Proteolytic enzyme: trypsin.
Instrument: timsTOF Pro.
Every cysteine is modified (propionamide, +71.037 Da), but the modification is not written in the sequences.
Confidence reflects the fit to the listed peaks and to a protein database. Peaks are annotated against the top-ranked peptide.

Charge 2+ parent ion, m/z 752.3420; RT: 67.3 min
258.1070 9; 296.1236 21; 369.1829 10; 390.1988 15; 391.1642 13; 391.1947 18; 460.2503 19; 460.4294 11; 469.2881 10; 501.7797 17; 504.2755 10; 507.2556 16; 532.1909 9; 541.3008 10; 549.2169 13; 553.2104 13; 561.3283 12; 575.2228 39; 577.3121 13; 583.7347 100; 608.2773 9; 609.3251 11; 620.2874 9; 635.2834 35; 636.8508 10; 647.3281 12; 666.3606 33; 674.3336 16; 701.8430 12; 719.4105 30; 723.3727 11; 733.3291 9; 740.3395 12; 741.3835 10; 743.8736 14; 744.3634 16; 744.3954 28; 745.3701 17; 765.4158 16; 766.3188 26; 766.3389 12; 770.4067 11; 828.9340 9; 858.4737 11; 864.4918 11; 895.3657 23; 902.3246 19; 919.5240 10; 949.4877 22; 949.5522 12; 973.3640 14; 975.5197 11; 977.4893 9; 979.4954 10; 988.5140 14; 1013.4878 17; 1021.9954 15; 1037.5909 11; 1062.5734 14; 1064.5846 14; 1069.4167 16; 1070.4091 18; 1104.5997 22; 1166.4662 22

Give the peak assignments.
390.1988 y(3)+ +NEK, 635.2834 y(5)+ +AC, 766.3188 y(6)+ +M, 895.3657 y(7)+ +E, 1069.4167 y(8)+ +C, 1166.4662 y(9)+ +P, 583.7347 y(9)++, 575.2228 y(9)-NH3++, 532.1909 int PCEM

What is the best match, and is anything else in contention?
#1 [-17.0265]-QLLPCEMACNEK - 99%

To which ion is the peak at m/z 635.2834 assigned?
Peak at m/z 635.2834, assigned y(5)+: the last 5 residues (ACNEK), charge 1+.

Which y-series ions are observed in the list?
y3, y5, y6, y7, y8 and y9.